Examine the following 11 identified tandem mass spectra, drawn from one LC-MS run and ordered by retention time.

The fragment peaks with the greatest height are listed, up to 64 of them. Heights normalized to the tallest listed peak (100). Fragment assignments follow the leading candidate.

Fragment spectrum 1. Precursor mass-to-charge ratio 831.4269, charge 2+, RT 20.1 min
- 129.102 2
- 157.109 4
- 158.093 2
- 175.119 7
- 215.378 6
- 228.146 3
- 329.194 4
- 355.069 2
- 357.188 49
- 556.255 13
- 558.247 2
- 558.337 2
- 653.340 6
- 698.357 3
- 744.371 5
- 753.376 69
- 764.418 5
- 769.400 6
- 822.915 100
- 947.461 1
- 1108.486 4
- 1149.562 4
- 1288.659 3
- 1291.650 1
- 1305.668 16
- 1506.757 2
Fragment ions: 175.119 y1 +R, 698.357 y8, 769.400 y9 +A, 1305.668 y14, 653.340 y14^2, 753.376 y16^2 +AE, 228.146 b2 +RA, 357.188 b3 +E, 764.418 b7, 744.371 b16^2, 157.109 y1-H2O, 158.093 y1-NH3, 329.194 a3, 822.915 precursor-NH3^2
Best hit: RAEPPGREAPGPAGSGR
Probability correct: 0.90
Molecular formula: C68H112N26O23
Error: -0.1 ppm
Share of listed intensity explained: 87%
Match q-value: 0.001

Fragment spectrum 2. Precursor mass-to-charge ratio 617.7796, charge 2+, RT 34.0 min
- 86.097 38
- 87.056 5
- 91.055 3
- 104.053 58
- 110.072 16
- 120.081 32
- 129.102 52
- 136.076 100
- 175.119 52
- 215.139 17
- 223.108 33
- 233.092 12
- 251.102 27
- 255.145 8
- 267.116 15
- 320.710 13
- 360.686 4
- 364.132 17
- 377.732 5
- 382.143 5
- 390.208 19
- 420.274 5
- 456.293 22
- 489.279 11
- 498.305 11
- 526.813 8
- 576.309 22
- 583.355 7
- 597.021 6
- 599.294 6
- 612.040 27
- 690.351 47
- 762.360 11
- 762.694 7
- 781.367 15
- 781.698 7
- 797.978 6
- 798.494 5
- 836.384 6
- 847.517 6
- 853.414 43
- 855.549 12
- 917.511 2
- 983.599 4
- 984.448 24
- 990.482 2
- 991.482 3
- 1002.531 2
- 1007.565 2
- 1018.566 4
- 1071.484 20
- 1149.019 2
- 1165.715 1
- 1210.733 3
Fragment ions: 175.119 y1 +R, 390.208 y3 +SQ, 489.279 y4 +V, 576.309 y5 +S, 690.351 y6 +N, 853.414 y7 +Y, 984.448 y8 +M, 1071.484 y9 +S, 251.102 b2 +YS, 382.143 b3 +M, 836.384 y7-NH3, 233.092 b2-H2O, 364.132 b3-H2O, 223.108 a2, 87.056 immonium N, 104.053 immonium M, 136.076 immonium Y
Best hit: YSMYNSVSQR
Probability correct: 0.99
Molecular formula: C52H79N15O18S
Error: -0.1 ppm
Share of listed intensity explained: 56%
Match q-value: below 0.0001

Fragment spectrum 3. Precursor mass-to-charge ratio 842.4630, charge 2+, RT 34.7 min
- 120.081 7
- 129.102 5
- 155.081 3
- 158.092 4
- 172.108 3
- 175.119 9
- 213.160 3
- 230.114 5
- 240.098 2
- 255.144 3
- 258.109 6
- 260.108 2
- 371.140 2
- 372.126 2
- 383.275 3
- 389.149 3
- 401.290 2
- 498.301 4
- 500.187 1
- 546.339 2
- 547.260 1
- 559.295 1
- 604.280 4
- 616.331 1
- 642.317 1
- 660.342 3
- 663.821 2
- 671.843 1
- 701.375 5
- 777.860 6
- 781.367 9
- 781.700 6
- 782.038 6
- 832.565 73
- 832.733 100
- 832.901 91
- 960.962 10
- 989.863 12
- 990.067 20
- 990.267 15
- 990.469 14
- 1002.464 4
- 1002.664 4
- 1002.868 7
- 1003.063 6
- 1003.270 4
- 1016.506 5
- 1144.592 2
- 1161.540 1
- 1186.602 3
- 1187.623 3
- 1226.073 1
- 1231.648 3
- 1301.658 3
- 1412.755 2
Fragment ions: 175.119 y1 +R, 701.375 y7, 1186.602 y11, 1301.658 y12 +D, 383.275 b3 +LIR, 498.301 b4 +D, 1187.623 b10, 1412.755 b13 +GPA, 158.092 y1-NH3, 255.144 y2-NH3, 642.317 y12-H2O^2, 120.081 immonium F
Best hit: LIRDKEVEFGGPAPR
Probability correct: 0.90
Molecular formula: C75H122N22O22
Error: +0.6 ppm
Share of listed intensity explained: 9%
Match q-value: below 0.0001

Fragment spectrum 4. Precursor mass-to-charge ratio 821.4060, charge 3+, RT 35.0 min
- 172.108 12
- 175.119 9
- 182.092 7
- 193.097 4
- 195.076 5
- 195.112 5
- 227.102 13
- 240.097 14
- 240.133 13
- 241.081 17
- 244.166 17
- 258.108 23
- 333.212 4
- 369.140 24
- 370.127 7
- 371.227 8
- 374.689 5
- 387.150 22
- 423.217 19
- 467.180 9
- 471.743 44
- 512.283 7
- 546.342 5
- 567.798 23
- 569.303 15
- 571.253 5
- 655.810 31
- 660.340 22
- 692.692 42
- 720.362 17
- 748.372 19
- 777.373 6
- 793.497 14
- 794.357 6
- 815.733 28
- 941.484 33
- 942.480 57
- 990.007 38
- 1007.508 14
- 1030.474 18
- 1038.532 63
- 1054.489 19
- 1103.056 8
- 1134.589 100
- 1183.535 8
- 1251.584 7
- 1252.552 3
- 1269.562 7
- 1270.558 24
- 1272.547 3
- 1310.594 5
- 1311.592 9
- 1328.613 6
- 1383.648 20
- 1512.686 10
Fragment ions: 244.166 y2 +PK, 512.283 y5 +PGN, 569.303 y6 +G, 1134.589 y13, 567.798 y13^2, 941.484 y20^2, 990.007 y21^2 +P, 1038.532 y22^2 +P, 692.692 y22^3, 1103.056 y23^2 +E, 258.108 b2 +QE, 387.150 b3 +E, 1328.613 b12, 240.097 b2-H2O, 241.081 b2-NH3, 369.140 b3-H2O, 370.127 b3-NH3, 467.180 b4-NH3, 1311.592 b12-NH3, 655.810 b12-H2O^2, 815.733 precursor-NH3^3, 195.112 internal PP, 227.102 internal EP
Best hit: QEEPPPGPQRPDPPASAAAGPGNPK
Probability correct: 0.90
Molecular formula: C106H164N32O36
Error: -1.0 ppm
Share of listed intensity explained: 57%
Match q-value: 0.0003

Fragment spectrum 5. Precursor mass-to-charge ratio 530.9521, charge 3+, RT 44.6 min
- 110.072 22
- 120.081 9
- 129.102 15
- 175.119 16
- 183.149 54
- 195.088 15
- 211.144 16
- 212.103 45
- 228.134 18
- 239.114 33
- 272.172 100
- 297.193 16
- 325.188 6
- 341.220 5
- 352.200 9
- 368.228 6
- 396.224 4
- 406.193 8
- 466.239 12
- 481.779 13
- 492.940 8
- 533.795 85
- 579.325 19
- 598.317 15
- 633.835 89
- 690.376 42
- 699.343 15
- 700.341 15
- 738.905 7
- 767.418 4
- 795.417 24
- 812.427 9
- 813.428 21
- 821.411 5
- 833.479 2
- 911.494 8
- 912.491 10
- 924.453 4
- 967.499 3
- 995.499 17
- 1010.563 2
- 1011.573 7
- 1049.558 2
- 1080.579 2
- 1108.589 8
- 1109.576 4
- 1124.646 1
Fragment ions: 175.119 y1 +R, 272.172 y2 +P, 813.428 y7, 533.795 y9^2 +PR, 598.317 y10^2 +E, 633.835 y11^2 +A, 690.376 y12^2 +L, 738.905 y13^2 +P, 492.940 y13^3, 767.418 y14^2 +G, 212.103 b3 +GGP, 325.188 b4 +L, 396.224 b5 +A, 699.343 y6-NH3, 795.417 y7-H2O, 1049.558 y9-NH3, 297.193 a4, 368.228 a5, 183.149 internal PL-CO, 211.144 internal PL
Best hit: GGPLAEPRPLMAEPR
Probability correct: 0.99
Molecular formula: C69H115N21O20S
Error: -0.2 ppm
Share of listed intensity explained: 68%
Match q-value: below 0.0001

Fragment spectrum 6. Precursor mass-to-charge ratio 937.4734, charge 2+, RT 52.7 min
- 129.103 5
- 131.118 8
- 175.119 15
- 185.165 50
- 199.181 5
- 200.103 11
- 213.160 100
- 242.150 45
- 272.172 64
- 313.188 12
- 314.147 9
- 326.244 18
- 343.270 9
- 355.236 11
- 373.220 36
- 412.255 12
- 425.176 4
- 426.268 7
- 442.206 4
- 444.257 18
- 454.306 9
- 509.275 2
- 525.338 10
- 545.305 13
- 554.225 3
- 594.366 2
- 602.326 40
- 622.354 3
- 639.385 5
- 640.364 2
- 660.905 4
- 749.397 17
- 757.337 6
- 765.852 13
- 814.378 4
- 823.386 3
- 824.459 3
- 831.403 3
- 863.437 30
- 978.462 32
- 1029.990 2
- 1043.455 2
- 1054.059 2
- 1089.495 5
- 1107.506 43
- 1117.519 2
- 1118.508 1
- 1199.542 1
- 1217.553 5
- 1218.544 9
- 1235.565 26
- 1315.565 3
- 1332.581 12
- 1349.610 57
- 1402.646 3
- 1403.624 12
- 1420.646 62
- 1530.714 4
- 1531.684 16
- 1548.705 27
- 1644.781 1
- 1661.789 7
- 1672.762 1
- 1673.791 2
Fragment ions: 175.119 y1 +R, 272.172 y2 +P, 373.220 y3 +T, 444.257 y4 +A, 545.305 y5 +T, 602.326 y6 +G, 749.397 y7 +F, 863.437 y8 +N, 978.462 y9 +D, 1107.506 y10 +E, 1235.565 y11 +Q, 1349.610 y12 +N, 1420.646 y13 +A, 1548.705 y14 +Q, 1661.789 y15 +I, 831.403 y15^2, 213.160 b2 +VL, 326.244 b3 +I, 454.306 b4 +Q, 525.338 b5 +A, 639.385 b6 +N, 1089.495 y10-H2O, 1217.553 y11-H2O, 1218.544 y11-NH3, 1332.581 y12-NH3, 1402.646 y13-H2O, 1403.624 y13-NH3, 1531.684 y14-NH3, 765.852 y14-H2O^2, 622.354 b6-NH3, 185.165 a2, 200.103 internal QA, 242.150 internal IQ, 313.188 internal IQA, 314.147 internal QAN, 355.236 internal LIQ, 442.206 internal QANQ
Best hit: VLIQANQEDNFGTATPR
Probability correct: 0.99
Molecular formula: C80H128N24O28
Error: -0.4 ppm
Share of listed intensity explained: 89%
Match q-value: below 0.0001

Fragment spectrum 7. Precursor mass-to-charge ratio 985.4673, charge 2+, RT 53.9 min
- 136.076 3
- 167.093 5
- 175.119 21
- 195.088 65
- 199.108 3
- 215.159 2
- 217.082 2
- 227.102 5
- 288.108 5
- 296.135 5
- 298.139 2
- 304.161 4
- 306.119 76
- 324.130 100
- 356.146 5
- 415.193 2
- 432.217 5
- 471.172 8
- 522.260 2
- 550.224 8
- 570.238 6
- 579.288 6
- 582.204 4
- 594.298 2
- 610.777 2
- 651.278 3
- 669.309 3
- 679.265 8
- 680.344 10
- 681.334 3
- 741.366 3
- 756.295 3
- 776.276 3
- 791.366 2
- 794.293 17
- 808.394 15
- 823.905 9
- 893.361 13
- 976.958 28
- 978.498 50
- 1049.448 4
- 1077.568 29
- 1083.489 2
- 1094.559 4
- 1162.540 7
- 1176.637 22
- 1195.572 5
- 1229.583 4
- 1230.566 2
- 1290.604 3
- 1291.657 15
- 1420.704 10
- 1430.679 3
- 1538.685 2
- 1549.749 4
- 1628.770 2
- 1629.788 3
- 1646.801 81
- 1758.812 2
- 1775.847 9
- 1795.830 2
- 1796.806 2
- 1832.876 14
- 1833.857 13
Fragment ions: 175.119 y1 +R, 304.161 y2 +E, 432.217 y3 +Q, 579.288 y4 +F, 680.344 y5 +T, 808.394 y6 +Q, 978.498 y8 +GL, 1077.568 y9 +V, 1176.637 y10 +V, 1291.657 y11 +D, 1420.704 y12 +E, 1549.749 y13 +E, 1646.801 y14 +P, 823.905 y14^2, 1775.847 y15 +E, 1832.876 y16 +G, 195.088 b2 +HG, 324.130 b3 +E, 550.224 b5 +PE, 679.265 b6 +E, 794.293 b7 +D, 893.361 b8 +V, 1049.448 b10 +VG, 1162.540 b11 +L, 1290.604 b12 +Q, 1795.830 b16, 415.193 y3-NH3, 791.366 y6-NH3, 1628.770 y14-H2O, 1629.788 y14-NH3, 1758.812 y15-NH3, 306.119 b3-H2O, 776.276 b7-H2O, 167.093 a2, 296.135 a3, 976.958 precursor-NH3^2, 199.108 internal EP-CO, 227.102 internal EP, 356.146 internal EPE, 471.172 internal PEED, 570.238 internal PEEDV, 669.309 internal PEEDVV
Best hit: HGEPEEDVVGLQTFQER
Probability correct: 0.99
Molecular formula: C84H128N24O31
Error: +1.2 ppm
Share of listed intensity explained: 91%
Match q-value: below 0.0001

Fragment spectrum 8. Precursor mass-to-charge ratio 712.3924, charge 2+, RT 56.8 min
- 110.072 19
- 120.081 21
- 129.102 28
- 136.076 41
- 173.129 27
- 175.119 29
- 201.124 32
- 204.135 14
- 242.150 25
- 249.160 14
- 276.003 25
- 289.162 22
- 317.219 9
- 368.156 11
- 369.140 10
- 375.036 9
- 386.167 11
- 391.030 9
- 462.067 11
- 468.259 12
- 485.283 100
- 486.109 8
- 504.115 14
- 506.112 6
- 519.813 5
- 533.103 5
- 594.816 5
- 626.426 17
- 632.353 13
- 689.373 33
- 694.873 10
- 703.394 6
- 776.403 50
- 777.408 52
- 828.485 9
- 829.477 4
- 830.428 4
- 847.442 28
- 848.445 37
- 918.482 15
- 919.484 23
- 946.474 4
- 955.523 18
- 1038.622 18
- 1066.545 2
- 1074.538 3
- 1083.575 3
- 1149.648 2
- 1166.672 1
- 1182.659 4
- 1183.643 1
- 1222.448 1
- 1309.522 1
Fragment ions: 204.135 y2 +GK, 317.219 y3 +L, 626.426 y6 +PVL, 828.485 y8 +SD, 1038.622 y10 +PI, 519.813 y10^2, 1166.672 y11 +Q, 386.167 b3 +QEQ, 129.102 y1-H2O, 1149.648 y11-NH3, 368.156 b3-H2O, 369.140 b3-NH3, 703.394 precursor-H2O^2
Best hit: QEQPISDPVLLGK
Probability correct: 0.90
Molecular formula: C63H106N16O21
Error: -1.1 ppm
Share of listed intensity explained: 16%
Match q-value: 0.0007

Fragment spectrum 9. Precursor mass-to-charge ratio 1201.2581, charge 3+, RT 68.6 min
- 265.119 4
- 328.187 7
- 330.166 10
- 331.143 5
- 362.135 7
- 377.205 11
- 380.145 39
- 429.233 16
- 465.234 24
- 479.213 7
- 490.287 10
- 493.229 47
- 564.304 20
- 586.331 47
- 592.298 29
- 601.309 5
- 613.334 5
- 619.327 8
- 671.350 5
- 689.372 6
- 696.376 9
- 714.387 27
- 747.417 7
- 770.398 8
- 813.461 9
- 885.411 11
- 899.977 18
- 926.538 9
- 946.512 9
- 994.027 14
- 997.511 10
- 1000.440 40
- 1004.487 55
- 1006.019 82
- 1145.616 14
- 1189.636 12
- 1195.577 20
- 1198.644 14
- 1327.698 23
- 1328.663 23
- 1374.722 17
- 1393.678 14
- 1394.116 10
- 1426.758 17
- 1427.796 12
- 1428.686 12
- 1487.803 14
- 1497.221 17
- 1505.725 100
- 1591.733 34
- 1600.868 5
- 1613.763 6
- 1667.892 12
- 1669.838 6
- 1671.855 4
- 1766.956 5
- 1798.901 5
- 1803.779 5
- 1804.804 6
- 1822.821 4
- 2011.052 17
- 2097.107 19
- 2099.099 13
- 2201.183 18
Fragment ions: 377.205 y3 +TEK, 490.287 y4 +I, 619.327 y5 +E, 747.417 y6 +K, 1189.636 y10, 899.977 y15^2, 2011.052 y17 +PD, 1006.019 y17^2, 1328.663 y23^2, 1505.725 y26^2 +PKE, 265.119 b2 +YT, 380.145 b3 +D, 493.229 b4 +L, 592.298 b5 +V, 1591.733 b14, 1803.779 b16 +PD, 601.309 y5-H2O, 770.398 y13-H2O^2, 1667.892 y14-H2O, 997.511 y17-NH3^2, 1497.221 y26-NH3^2, 362.135 b3-H2O, 671.350 b6-H2O, 465.234 b8-NH3^2, 564.304 a5, 1195.577 precursor-NH3^3, 328.187 internal DLV, 330.166 internal TDL, 429.233 internal TDLV
Best hit: YTDLVPKEVMNADDPDLQRPDEEAIKEITEK
Probability correct: 0.90
Molecular formula: C155H249N39O57S
Error: +0.5 ppm
Share of listed intensity explained: 55%
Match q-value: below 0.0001

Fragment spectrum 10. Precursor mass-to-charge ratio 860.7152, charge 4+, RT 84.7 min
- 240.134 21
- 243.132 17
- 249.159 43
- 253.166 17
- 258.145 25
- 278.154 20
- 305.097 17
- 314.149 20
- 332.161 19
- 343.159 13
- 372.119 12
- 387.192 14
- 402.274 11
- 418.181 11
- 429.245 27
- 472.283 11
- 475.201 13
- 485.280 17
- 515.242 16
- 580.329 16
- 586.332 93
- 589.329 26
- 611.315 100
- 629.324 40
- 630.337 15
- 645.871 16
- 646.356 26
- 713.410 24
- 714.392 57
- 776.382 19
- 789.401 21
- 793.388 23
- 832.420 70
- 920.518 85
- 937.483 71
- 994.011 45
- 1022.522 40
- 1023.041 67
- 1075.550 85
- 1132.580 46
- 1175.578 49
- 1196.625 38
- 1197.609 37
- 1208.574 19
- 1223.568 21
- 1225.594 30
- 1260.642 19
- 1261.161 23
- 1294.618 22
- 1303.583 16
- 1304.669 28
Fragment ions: 402.274 y4, 937.483 y17^2, 994.011 y18^2 +L, 1075.550 y19^2 +Y, 1196.625 y21^2 +EL, 1260.642 y22^2 +K, 611.315 b5, 920.518 b8 +PVL, 589.329 b10^2 +KE, 645.871 b11^2 +L, 485.280 b12^3 +Y, 253.166 b2-NH3, 240.134 b4-NH3^2, 580.329 b10-H2O^2, 258.145 internal GSI
Best hit: LRPEDPVLKELYLSWGSILERDGHYAIAAK
Probability correct: 0.90
Molecular formula: C158H247N41O45
Error: +0.5 ppm
Share of listed intensity explained: 36%
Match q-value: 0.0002

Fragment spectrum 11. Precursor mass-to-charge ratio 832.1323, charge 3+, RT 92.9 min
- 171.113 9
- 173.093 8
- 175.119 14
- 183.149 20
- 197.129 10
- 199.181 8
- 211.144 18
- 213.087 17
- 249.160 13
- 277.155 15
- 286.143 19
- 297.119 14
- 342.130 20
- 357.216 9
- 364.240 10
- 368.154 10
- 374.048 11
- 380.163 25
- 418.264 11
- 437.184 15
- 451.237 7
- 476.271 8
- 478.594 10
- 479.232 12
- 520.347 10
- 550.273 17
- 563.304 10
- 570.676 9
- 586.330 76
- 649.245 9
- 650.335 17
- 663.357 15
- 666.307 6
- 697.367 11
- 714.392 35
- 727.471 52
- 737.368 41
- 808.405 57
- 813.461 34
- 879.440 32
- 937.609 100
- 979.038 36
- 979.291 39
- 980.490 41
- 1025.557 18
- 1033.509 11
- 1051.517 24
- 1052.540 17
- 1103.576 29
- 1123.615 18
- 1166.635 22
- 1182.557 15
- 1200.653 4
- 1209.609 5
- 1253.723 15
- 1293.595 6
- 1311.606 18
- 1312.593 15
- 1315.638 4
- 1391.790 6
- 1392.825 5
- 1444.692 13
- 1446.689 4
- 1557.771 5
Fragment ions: 418.264 y4, 727.471 y7 +PLV, 364.240 y7^2, 937.609 y9 +PL, 1391.790 y13, 171.113 b2 +VA, 286.143 b3 +D, 1103.576 b10, 1315.638 b12 +PD, 1444.692 b13 +E, 1557.771 b14 +I, 342.130 internal PDE, 357.216 internal KDL, 520.347 internal PLPLV
Best hit: VADVSQFKDLPDEIPLPLVIGTK
Probability correct: 0.90
Molecular formula: C115H188N26O35
Error: +0.8 ppm
Share of listed intensity explained: 24%
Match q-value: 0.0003

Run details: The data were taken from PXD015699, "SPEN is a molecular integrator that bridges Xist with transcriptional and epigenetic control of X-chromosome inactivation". Sample: Mus musculus. Digested with trypsin. Data were collected with HCD fragmentation on Q Exactive HF-X.